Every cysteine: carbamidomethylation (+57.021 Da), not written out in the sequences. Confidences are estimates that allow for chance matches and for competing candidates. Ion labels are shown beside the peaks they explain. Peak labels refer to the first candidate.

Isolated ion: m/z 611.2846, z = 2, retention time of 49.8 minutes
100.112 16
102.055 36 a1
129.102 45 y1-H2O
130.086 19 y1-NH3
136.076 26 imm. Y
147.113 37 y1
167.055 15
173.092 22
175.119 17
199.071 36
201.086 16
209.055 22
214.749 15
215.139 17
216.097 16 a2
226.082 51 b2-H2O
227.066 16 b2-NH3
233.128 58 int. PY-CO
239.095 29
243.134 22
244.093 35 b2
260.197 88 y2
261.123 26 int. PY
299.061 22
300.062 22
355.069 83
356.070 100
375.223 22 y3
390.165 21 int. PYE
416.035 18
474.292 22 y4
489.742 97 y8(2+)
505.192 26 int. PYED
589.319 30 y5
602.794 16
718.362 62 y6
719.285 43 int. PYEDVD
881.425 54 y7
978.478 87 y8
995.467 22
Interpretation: ENPYEDVDLK
How sure: 99%
Modified residues: none
Calculated mass: 1220.5561 Da
Precursor mass error: -1.2 ppm
Bonds covered: 8 of 9
Source protein: DENN domain-containing protein 2B (Dennd2b, Q924W7)
Location: 495-504
Protein's organism: Mus musculus
Order not shown by the fragments: E1-N2

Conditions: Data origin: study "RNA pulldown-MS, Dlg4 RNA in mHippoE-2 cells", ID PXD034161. Species of origin: Mus musculus. Sample details: strain: mHippoE-2; material: hippocampal cell line lysate; extract: RNA pulldown, streptavidin-agarose, biotin elution. Digestion of the proteins employed trypsin. The data come from Q Exactive HF.